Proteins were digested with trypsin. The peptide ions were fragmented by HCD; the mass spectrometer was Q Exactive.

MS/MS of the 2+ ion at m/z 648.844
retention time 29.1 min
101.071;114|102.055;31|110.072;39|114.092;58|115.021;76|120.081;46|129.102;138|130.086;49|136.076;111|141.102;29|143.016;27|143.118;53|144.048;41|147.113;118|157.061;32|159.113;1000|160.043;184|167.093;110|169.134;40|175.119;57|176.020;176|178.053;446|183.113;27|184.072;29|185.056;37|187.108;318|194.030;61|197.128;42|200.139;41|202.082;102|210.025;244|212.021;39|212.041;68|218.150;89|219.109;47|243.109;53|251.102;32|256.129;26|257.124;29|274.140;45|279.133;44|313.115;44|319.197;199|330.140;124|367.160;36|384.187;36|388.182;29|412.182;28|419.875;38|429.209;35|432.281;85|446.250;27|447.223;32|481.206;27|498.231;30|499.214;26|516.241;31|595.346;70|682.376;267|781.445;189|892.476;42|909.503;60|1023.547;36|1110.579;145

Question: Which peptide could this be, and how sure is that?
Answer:
- SVSNQVSYLTAK [firm]

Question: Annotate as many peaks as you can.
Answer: 101.07 [immonium Q] | 129.10 [y1-H2O+] | 130.09 [y1-NH3+] | 136.08 [immonium Y] | 147.11 [y1+] | 159.11 [a2+] | 184.07 [internal SN-H2O] | 187.11 [b2+] | 200.14 [y2-H2O+] | 202.08 [internal SN] | 218.15 [y2+] | 243.11 [internal NQ] | 251.10 [internal SY] | 256.13 [b3-H2O+] | 274.14 [b3+] | 319.20 [y3+] | 330.14 [internal SNQ] | 388.18 [b4+] | 429.21 [internal VSNQ] | 432.28 [y4+] | 446.25 [y8-H2O++] | 498.23 [b5-H2O+] | 499.21 [b5-NH3+] | 516.24 [b5+] | 595.35 [y5+] | 682.38 [y6+] | 781.45 [y7+] | 892.48 [y8-NH3+] | 909.50 [y8+] | 1023.55 [y9+] | 1110.58 [y10+]

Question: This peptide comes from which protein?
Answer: VWFA domain-containing protein (A0A1I8H1S6), residues 75 to 86; number of other genes with the same peptide: 6.

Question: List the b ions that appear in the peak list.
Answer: b2, b3, b4 and b5.

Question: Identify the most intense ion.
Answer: m/z 159.113 is assigned as a2+, that is, the first 2 residues (SV), charge 1+, minus CO.

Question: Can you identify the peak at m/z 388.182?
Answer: m/z 388.182 corresponds to b4+, i.e. the first 4 residues (SVSN), charge 1+.